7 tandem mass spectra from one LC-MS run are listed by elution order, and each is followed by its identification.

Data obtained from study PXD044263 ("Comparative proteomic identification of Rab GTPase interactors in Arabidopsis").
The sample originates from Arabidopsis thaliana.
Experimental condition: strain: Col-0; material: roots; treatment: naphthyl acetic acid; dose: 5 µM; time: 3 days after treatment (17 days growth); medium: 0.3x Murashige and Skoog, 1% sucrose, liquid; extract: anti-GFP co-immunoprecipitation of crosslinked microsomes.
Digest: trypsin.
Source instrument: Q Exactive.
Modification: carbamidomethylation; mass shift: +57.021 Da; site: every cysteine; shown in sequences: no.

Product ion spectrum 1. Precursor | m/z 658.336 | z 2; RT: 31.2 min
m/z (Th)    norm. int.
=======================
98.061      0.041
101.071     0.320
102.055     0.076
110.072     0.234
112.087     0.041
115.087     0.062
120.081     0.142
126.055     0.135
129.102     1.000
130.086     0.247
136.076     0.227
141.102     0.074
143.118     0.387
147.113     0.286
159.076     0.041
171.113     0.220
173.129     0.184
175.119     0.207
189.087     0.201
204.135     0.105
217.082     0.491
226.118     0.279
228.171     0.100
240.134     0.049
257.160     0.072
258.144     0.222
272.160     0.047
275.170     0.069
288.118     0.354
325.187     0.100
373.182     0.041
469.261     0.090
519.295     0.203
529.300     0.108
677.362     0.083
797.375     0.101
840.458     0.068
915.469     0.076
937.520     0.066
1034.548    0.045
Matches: {"SEAITHGTPFQK": "confident"}
Peak assignments:
- 129.102: y1-H2O
- 217.082: b2
- 288.118: b3
- 101.071: imm(Q)
- 147.113: y1
- 130.086: y1-NH3
- 110.072: imm(H)
- 258.144: y2-NH3
- 519.295: y4
- 189.087: a2
- 120.081: imm(F)
- 797.375: b8
- 677.362: y6
- 102.055: imm(E)
- 915.469: y8
- 257.160: y2-H2O
- 275.170: y2

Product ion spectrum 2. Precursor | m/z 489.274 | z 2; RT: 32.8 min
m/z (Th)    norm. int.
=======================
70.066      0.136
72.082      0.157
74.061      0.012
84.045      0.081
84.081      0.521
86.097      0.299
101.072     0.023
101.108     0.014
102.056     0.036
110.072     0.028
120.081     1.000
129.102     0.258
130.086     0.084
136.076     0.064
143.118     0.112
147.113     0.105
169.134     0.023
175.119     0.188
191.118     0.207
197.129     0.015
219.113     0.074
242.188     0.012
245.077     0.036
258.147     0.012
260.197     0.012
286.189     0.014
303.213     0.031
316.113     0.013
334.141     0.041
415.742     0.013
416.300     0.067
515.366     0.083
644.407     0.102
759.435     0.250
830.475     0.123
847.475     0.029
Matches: {"FADEVLKR": "confident"}
Peak assignments:
- 120.081: imm(F)
- 84.081: imm(K-NH3)
- 86.097: imm(L/I)
- 759.435: y6
- 191.118: a2
- 175.119: y1
- 72.082: imm(V)
- 830.475: y7
- 644.407: y5
- 515.366: y4
- 84.045: imm(E-H2O)
- 219.113: b2
- 416.300: y3
- 334.141: b3
- 102.056: imm(E)
- 245.077: internal-DE
- 303.213: y2
- 101.108: imm(K)
- 286.189: y2-NH3
- 316.113: internal-ADE
- 415.742: y7^2
- 242.188: internal-LK

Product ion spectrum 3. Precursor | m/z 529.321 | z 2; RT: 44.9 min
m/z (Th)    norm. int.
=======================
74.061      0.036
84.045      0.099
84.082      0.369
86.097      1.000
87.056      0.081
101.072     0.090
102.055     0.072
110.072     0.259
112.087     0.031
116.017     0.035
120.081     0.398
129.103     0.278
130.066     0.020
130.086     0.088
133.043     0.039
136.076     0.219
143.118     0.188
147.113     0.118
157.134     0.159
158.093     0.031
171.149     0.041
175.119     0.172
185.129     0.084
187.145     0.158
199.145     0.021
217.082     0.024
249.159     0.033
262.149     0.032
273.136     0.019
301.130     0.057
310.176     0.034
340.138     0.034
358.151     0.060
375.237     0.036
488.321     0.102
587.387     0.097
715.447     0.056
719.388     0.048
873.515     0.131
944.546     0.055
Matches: {"LAGTQVLLSR": "confident"}
Peak assignments:
- 86.097: imm(L/I)
- 175.119: y1
- 157.134: a2
- 873.515: y8
- 488.321: y4
- 84.045: imm(Q-NH3)
- 587.387: y5
- 101.072: imm(Q)
- 185.129: b2
- 715.447: y6
- 944.546: y9
- 74.061: imm(T)
- 375.237: y3
- 262.149: y2
- 112.087: imm(R-NH3)
- 158.093: y1-NH3

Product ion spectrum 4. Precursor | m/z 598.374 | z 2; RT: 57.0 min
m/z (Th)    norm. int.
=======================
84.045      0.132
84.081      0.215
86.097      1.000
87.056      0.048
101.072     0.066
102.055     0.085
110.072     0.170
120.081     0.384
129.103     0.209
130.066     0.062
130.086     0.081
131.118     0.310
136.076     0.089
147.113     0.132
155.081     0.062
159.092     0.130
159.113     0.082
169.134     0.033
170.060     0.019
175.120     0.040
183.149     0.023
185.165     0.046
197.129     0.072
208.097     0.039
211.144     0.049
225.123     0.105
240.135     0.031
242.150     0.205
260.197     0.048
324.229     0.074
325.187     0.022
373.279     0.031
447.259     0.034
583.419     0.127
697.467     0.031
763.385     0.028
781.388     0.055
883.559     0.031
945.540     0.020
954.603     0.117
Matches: {"LQASVNPLLLK": "confident"}
Peak assignments:
- 86.097: imm(L/I)
- 84.081: imm(K-NH3)
- 129.103: y1-H2O
- 242.150: b2
- 84.045: imm(Q-NH3)
- 147.113: y1
- 583.419: y5
- 954.603: y9
- 225.123: b2-NH3
- 130.086: y1-NH3
- 324.229: internal-PLL
- 101.072: imm(Q)
- 211.144: internal-PL
- 260.197: y2
- 87.056: imm(N)
- 883.559: y8
- 373.279: y3
- 697.467: y6
- 183.149: internal-PL-CO
- 325.187: internal-NPL

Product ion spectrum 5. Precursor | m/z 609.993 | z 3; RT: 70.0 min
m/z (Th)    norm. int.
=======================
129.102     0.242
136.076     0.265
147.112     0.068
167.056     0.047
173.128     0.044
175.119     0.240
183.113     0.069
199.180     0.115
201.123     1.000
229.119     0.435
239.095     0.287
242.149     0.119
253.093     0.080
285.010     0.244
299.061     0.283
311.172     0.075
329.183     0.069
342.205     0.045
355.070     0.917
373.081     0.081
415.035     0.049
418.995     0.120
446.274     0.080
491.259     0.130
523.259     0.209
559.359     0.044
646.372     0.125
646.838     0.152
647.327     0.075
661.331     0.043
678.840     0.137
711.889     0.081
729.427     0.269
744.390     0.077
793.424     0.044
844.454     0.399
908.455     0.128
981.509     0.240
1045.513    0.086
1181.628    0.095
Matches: {"DLILQSLHDM(ox)SLSALR": "confident"}
Peak assignments:
- 201.123: a2
- 229.119: b2
- 844.454: y8-CH4SO
- 729.427: y7-CH4SO
- 981.509: y9-CH4SO
- 175.119: y1
- 523.259: y9^2
- 678.840: y12-NH3^2
- 491.259: y9-CH4SO^2
- 908.455: y8
- 1181.628: y11-CH4SO
- 1045.513: y9
- 446.274: y4
- 311.172: internal-LQS-H2O
- 329.183: internal-LQS
- 342.205: b3
- 793.424: y7
- 559.359: y5

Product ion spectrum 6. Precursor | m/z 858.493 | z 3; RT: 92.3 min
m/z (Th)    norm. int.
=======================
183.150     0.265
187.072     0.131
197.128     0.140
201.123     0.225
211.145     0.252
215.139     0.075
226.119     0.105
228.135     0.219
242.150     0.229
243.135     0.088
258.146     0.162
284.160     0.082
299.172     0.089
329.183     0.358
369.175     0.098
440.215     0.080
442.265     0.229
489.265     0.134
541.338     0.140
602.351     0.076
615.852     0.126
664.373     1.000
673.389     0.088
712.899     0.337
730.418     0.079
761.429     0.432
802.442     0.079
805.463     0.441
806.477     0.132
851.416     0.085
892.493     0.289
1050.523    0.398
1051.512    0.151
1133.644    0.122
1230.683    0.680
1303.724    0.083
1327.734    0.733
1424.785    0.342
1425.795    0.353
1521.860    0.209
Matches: {"SLQLVSTIPLPPPPGALSPFVTSVR": "fairly confident"}
Peak assignments:
- 664.373: y13^2
- 1327.734: y13
- 1230.683: y12
- 805.463: y7
- 761.429: y15^2
- 329.183: b3
- 1425.795: y14+i
- 1424.785: y14
- 712.899: y14^2
- 892.493: y8
- 183.150: internal-IP-CO
- 211.145: internal-IP
- 442.265: b4
- 242.150: internal-LQ
- 201.123: b2
- 1521.860: y15
- 197.128: internal-TI-H2O
- 541.338: b5
- 615.852: y12^2
- 1133.644: y11
- 226.119: internal-PGA
- 215.139: internal-TI

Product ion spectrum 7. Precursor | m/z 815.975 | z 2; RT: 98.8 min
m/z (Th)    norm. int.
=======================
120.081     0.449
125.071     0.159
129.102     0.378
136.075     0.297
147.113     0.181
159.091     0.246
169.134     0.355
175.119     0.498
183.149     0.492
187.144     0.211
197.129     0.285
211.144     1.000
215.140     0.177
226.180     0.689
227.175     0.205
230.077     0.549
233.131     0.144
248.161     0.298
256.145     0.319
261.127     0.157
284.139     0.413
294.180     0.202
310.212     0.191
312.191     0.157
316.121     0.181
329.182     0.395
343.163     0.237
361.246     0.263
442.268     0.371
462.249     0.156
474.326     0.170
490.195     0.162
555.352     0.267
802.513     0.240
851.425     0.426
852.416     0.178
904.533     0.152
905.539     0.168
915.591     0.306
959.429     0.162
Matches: {"DGGLM(ox)LLLSQLLLTK": "confident"}
Peak assignments:
- 230.077: b3
- 329.182: internal-LSQ
- 129.102: y1-H2O
- 442.268: internal-LLSQ
- 915.591: y8
- 248.161: y2
- 361.246: y3
- 802.513: y7
- 343.163: b4
- 147.113: y1
- 474.326: y4
- 490.195: b5